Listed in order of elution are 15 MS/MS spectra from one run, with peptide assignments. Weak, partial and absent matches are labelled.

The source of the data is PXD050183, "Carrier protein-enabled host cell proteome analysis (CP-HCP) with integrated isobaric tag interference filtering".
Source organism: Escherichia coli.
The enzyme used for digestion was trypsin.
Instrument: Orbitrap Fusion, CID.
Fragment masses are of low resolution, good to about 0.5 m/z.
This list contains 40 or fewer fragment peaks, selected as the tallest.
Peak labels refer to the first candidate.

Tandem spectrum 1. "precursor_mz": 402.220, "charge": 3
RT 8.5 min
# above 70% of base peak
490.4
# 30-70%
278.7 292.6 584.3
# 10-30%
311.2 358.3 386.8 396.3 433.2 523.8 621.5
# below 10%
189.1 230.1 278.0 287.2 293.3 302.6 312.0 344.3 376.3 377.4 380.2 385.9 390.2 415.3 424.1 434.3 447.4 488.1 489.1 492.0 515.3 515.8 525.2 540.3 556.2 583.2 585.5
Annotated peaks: 376.3: y1 +K(+229.16) | 433.2: y2 +G | 490.4: y3 +G | 621.5: y4 +M | 311.2: y4^2 | 447.4: b2 +(+229.16)-C(+57.02)G | 584.3: b3 +H | 292.6: b3^2 | 386.8: b5^2 +MG | 556.2: a3 | 358.3: b4^2 or y1-H2O | 396.3: parent-H2O^3 | 377.4: y1 M+1 | 434.3: y2 M+1
Peptide candidates:
- (+229.16)-C(+57.02)GHMGGK(+229.16) | confident, 99%
Modifications: a TMT 6/10/11-plex tag on the N-terminus, carbamidomethylation on C1 and a TMT 6/10/11-plex tag on K7; Calculated monoisotopic mass: 1203.6258 Da; Bonds covered: 5 of 6; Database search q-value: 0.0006

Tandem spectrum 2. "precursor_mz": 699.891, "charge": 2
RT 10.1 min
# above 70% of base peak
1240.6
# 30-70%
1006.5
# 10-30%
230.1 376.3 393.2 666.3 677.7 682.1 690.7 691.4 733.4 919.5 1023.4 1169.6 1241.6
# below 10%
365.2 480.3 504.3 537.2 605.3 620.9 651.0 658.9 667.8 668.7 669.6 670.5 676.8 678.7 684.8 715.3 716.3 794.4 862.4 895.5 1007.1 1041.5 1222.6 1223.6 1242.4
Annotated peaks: 376.3: y1 +K(+229.16) | 504.3: y2 +Q | 605.3: y3 +T | 733.4: y4 +Q | 862.4: y5 +E | 919.5: y6 +G | 1006.5: y7 +S | 393.2: b1 +(+229.16)-Y | 480.3: b2 +S | 537.2: b3 +G | 666.3: b4 +E | 794.4: b5 +Q | 895.5: b6 +T | 1023.4: b7 +Q | 715.3: y4-H2O | 365.2: a1 | 690.7: parent-H2O^2
Peptide candidates:
- (+229.16)-YSGEQTQK(+229.16) | confident, 99%
Modifications: a TMT 6/10/11-plex tag on the N-terminus and a TMT 6/10/11-plex tag on K8; Calculated monoisotopic mass: 1397.7556 Da; Bonds covered: 7 of 7; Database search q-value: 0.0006

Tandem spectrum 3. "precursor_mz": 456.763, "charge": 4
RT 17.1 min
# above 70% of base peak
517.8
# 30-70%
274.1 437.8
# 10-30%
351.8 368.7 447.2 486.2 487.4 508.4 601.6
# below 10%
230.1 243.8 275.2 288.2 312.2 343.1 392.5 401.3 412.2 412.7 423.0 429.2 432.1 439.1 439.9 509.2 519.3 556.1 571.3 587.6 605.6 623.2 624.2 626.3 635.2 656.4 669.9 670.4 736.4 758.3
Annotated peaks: 274.1: y2 +VR | 486.2: y4 +PD | 243.8: y4^2 | 623.2: y5 +H | 312.2: y5^2 | 351.8: b2^2 +(+229.16)-K(+229.16)D | 508.4: b5^2 +VDV | 601.6: b6^2 +W | 669.9: b7^2 +H | 447.2: b7^3 | 517.8: b9^3 +PD | 624.2: y5 M+1
Peptide candidates:
- (+229.16)-K(+229.16)DVDVWHPDVR | confident, 99%
Modifications: a TMT 6/10/11-plex tag on the N-terminus and a TMT 6/10/11-plex tag on K1; Calculated monoisotopic mass: 1823.0096 Da; Bonds covered: 5 of 10; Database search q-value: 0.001

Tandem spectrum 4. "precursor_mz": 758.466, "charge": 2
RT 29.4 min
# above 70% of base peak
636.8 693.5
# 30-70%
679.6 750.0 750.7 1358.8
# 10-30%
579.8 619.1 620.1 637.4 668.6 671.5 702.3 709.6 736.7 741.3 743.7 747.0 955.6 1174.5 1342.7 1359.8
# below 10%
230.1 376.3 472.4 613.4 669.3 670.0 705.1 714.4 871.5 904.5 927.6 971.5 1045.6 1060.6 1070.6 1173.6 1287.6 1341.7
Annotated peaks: 376.3: y1 +K(+229.16) | 613.4: b4 | 871.5: b6 +EE | 714.4: a5
Peptide candidates:
- (+229.16)-NLGVEEVVAK(+229.16) | leaning, 65%
- (+229.16)-LQQAQK(+229.16)WR | doubtful, 15%
- other | doubtful, 20%
The fragments do not clearly separate these candidates.

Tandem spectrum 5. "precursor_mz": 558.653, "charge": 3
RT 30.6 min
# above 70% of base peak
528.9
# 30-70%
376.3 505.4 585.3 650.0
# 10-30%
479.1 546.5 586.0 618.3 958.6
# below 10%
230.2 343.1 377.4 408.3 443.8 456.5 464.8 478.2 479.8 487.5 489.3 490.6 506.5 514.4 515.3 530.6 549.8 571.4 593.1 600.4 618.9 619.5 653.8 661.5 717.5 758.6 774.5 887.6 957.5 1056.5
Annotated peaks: 376.3: y1 +K(+229.16) | 505.4: y2 +E | 618.3: y3 +L | 717.5: y4 +V | 443.8: b6^2 | 957.5: b7 +A | 479.1: b7^2 | 1056.5: b8 +V | 528.9: b8^2 | 585.3: b9^2 +L | 650.0: b10^2 +E | 600.4: y3-H2O | 377.4: y1 M+1 | 506.5: y2 M+1
Peptide candidates:
- (+229.16)-GNPC(+57.02)VEAVLEK(+229.16) | fairly confident, 90%
Modifications: a TMT 6/10/11-plex tag on the N-terminus, carbamidomethylation on C4 and a TMT 6/10/11-plex tag on K11; Calculated monoisotopic mass: 1672.9224 Da; Bonds covered: 5 of 10; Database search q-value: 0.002

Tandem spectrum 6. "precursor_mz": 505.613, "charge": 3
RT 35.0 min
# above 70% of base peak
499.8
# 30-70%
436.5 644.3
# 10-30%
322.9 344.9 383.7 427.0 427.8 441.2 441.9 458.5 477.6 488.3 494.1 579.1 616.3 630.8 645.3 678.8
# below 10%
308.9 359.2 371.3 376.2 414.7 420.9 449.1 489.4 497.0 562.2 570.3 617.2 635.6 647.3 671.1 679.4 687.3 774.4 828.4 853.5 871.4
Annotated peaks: 359.2: y3 +IAR | 488.3: y4 +E | 308.9: y5^2 +Q | 687.3: y6 +A | 774.4: y7 +S | 871.4: y8 +P | 436.5: y8^2 | 644.3: b3 +(+229.16)-DIW | 828.4: b5 +PS | 414.7: b5^2 | 579.1: b8^2 +AQE | 853.5: y8-H2O | 616.3: y5 or a3 | 499.8: parent-H2O^3 | 489.4: y4 M+1 | 645.3: b3 M+1
Peptide candidates:
- (+229.16)-DIWPSAQEIAR | confident, 99%
Modifications: a TMT 6/10/11-plex tag on the N-terminus; Calculated monoisotopic mass: 1513.8092 Da; Bonds covered: 6 of 10; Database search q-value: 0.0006

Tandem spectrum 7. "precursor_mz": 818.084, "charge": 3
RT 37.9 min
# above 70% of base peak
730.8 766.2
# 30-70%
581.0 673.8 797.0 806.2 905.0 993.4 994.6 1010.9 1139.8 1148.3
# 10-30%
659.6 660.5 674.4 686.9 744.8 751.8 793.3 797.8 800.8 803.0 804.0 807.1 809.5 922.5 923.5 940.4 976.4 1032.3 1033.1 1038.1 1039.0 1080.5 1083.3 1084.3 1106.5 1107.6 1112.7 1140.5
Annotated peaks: 922.5: y7 | 993.4: y8 +A | 1106.5: y9 +I | 581.0: b8^2 | 673.8: b9^2 +W | 730.8: b10^2 +I | 766.2: b11^2 +A | 1083.3: b16^2 | 1139.8: b17^2 +L | 976.4: y8-NH3 | 1032.3: b7 or b15^2
Peptide candidates:
- (+229.16)-THTGNYEQWIANYQQTLR | fairly confident, 90%
Modifications: a TMT 6/10/11-plex tag on the N-terminus; Calculated monoisotopic mass: 2451.2134 Da; Bonds covered: 6 of 17; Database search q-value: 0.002

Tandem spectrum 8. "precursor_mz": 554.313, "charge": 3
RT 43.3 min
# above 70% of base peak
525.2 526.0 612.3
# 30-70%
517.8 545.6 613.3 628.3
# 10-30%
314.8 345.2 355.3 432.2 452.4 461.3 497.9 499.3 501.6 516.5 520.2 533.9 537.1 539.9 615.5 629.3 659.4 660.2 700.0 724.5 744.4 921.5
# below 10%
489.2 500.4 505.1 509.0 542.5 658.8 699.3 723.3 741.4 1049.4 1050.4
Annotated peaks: 345.2: y3 +VAR | 432.2: y4 +S | 545.6: y5 +L | 1049.4: y9 | 525.2: y9^2 | 499.3: b3 +(+229.16)-TPA | 612.3: b4 +I | 501.6: b7^2 +PYE | 615.5: b9^2 +DL | 658.8: b10^2 +S | 744.4: b12^2 +VA | 699.3: b11-H2O^2 | 613.3: b4 M+1
Peptide candidates:
- (+229.16)-TPAIPYEDLSVAR | confident, 99%
Modifications: a TMT 6/10/11-plex tag on the N-terminus; Calculated monoisotopic mass: 1659.9035 Da; Bonds covered: 7 of 12; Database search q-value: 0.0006

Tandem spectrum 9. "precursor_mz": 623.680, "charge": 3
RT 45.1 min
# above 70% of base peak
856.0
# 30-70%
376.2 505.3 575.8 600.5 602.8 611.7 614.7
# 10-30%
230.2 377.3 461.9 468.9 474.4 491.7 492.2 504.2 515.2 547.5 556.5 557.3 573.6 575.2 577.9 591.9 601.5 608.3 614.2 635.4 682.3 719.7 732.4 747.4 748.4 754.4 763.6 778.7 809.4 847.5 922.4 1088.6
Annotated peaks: 376.2: y1 +K(+229.16) | 505.3: y2 +E | 474.4: y7^2 | 809.4: b5 | 922.4: b6 +I | 461.9: b6^2 | 547.5: b8^2 +NG | 575.8: b9^2 +G | 747.4: b12^2 +VDE | 377.3: y1 M+1
Peptide candidates:
- (+229.16)-TMLYAINGGVDEK(+229.16) | confident, 99%
Modifications: a TMT 6/10/11-plex tag on the N-terminus and a TMT 6/10/11-plex tag on K13; Calculated monoisotopic mass: 1868.0119 Da; Bonds covered: 6 of 12; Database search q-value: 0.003

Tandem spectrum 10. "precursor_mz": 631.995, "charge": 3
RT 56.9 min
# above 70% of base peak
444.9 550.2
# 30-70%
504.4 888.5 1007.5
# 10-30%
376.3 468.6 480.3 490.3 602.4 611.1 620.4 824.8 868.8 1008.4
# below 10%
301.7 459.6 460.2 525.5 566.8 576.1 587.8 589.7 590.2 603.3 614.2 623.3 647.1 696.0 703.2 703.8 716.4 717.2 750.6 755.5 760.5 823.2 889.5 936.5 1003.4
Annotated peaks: 376.3: y1 +K(+229.16) | 602.4: y3 +PE | 301.7: y3^2 | 703.2: y10^2 | 490.3: b2 +(+229.16)-EM | 525.5: b7^2
Peptide candidates:
- (+229.16)-EMLLDAM(+15.99)ENPEK(+229.16) | fairly confident, 85%
- (+229.16)-EM(+15.99)LLDAMENPEK(+229.16) | doubtful, 5%
Localization is not certain.
Modifications: a TMT 6/10/11-plex tag on the N-terminus, oxidation on M7 and a TMT 6/10/11-plex tag on K12; Calculated monoisotopic mass: 1892.9629 Da; Bonds covered: 4 of 11; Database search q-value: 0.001

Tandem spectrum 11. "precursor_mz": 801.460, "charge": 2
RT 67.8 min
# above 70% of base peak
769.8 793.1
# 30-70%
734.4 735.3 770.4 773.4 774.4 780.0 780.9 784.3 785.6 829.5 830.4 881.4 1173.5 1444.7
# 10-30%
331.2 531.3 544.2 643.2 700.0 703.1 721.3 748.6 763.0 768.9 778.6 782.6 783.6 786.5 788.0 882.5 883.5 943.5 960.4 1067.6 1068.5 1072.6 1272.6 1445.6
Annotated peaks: 531.3: y5 | 773.4: y7 +IE | 331.2: b1 +(+229.16)-T | 544.2: b3 +VN | 643.2: b4 +V | 829.5: b6 +AD
Peptide candidates:
- (+229.16)-TVNVADIESVVAR | fairly confident, 90%
Modifications: a TMT 6/10/11-plex tag on the N-terminus; Calculated monoisotopic mass: 1600.8987 Da; Bonds covered: 5 of 12; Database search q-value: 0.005

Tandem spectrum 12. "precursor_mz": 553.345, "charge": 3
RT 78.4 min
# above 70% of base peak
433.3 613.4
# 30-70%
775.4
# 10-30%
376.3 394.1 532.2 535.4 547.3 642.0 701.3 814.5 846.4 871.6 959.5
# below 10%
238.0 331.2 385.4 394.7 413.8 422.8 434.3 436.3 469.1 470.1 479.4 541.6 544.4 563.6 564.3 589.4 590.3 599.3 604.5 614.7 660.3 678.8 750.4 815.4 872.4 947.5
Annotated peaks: 376.3: y1 +K(+229.16) | 433.3: y2 +G | 532.2: y3 +V | 589.4: y4 +G | 394.1: y6^2 +PT | 422.8: y7^2 +G | 479.4: y8^2 +I | 701.3: b4 | 814.5: b5 +I | 871.6: b6 +G | 436.3: b6^2 | 535.4: b8^2 +PT | 613.4: b10^2 +GV | 642.0: b11^2 +G | 385.4: y6-H2O^2 | 413.8: y7-H2O^2 | 604.5: b10-H2O^2 | 547.3: parent-H2O^3 | 434.3: y2 M+1 | 815.4: b5 M+1 | 872.4: b6 M+1
Peptide candidates:
- (+229.16)-NILMIGPTGVGK(+229.16) | confident, 99%
Modifications: a TMT 6/10/11-plex tag on the N-terminus and a TMT 6/10/11-plex tag on K12; Calculated monoisotopic mass: 1657.0002 Da; Bonds covered: 7 of 11; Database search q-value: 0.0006

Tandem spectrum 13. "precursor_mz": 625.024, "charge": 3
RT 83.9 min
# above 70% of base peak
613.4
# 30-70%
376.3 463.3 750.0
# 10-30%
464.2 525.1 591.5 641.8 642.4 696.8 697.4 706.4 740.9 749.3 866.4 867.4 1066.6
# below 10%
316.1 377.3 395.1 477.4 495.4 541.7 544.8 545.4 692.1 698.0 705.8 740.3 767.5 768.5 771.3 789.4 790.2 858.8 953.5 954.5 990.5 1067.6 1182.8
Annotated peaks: 376.3: y1 +K(+229.16) | 463.3: y2 +S | 377.3: b1 +(+229.16)-F | 767.5: b4 +LNY | 866.4: b5 +V | 953.5: b6 +S | 477.4: b6^2 | 1066.6: b7 +L | 641.8: b9^2 +DT | 705.8: b10^2 +Q | 789.4: y5-H2O | 990.5: y7-NH3 | 495.4: y7-H2O^2 | 544.8: y8-H2O^2 | 525.1: b7-H2O^2 | 696.8: b10-H2O^2 | 591.5: b8^2 or y3 | 749.3: b11^2 or y11^2 | 464.2: y2 M+1 | 867.4: b5 M+1 | 1067.6: b7 M+1
Peptide candidates:
- (+229.16)-FLNYVSLDTQSK(+229.16) | confident, 99%
Modifications: a TMT 6/10/11-plex tag on the N-terminus and a TMT 6/10/11-plex tag on K12; Calculated monoisotopic mass: 1872.0399 Da; Bonds covered: 8 of 11; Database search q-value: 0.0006

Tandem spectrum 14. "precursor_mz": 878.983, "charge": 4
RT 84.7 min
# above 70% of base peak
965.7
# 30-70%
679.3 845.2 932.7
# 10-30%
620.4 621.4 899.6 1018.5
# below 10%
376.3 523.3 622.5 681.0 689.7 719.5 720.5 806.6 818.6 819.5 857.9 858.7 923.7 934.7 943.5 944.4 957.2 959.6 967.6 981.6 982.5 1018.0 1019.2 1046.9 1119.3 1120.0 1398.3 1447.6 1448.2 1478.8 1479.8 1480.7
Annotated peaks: 376.3: y1 +K(+229.16) | 523.3: y2 +F | 620.4: y3 +P | 719.5: y4 +V | 818.6: y5 +V | 981.6: y6 +Y | 943.5: b6 | 1018.0: b13^2 | 679.3: b13^3 | 845.2: b18^3 | 899.6: b19^3 +Y | 819.5: y5 M+1 | 944.4: b6 M+1 | 982.5: y6 M+1
Peptide candidates:
- (+229.16)-EVVEQEYRDQGK(+229.16)DPATLDYVVPFK(+229.16) | fairly confident, 90%
Modifications: a TMT 6/10/11-plex tag on the N-terminus, a TMT 6/10/11-plex tag on K12 and a TMT 6/10/11-plex tag on K24; Calculated monoisotopic mass: 3511.8807 Da; Bonds covered: 8 of 23; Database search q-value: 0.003

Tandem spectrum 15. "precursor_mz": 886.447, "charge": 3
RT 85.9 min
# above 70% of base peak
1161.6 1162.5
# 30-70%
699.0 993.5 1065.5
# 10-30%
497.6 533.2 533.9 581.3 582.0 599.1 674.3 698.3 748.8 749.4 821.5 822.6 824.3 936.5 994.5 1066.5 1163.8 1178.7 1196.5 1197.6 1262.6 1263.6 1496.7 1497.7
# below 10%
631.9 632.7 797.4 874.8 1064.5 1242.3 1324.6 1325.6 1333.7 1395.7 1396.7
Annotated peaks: 797.4: y7 | 993.5: y9 +PV | 1064.5: y10 +A | 1161.6: y11 +P | 581.3: y11^2 | 1262.6: y12 +T | 631.9: y12^2 | 1333.7: y13 +A | 674.3: b4 | 821.5: b5 +F | 936.5: b6 +D | 1065.5: b7 +E | 1196.5: b8 +M | 1324.6: b9 +Q | 1395.7: b10 +A | 1496.7: b11 +T | 748.8: b11^2 | 1242.3: b21^2 | 533.2: b7^2 or y10^2 | 994.5: y9 M+1 | 1066.5: b7 M+1 | 1162.5: y11 M+1 | 1197.6: b8 M+1 | 1263.6: y12 M+1 | 1325.6: b9 M+1 | 1396.7: b10 M+1
Peptide candidates:
- (+229.16)-LSPFFDEMQATPAPVEDIHGAR | confident, 99%
Modifications: a TMT 6/10/11-plex tag on the N-terminus; Calculated monoisotopic mass: 2656.3158 Da; Bonds covered: 12 of 21; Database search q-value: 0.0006